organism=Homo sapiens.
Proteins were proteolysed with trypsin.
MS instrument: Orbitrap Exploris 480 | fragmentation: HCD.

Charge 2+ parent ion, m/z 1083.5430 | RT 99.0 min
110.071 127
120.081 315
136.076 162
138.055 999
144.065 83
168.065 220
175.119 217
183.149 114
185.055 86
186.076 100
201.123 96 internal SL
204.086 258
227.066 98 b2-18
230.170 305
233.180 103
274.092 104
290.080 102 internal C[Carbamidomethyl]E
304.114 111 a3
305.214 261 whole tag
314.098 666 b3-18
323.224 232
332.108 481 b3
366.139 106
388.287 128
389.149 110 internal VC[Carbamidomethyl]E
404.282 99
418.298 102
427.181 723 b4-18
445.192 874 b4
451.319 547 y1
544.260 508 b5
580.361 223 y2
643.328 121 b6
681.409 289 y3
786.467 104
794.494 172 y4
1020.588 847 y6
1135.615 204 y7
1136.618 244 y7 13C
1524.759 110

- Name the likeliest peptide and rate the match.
  [Acetyl]-SDSLVVC[Carbamidomethyl]EVDPELTEK[TMTpro] - 0.99

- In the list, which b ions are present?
  b3, b4, b5 and b6.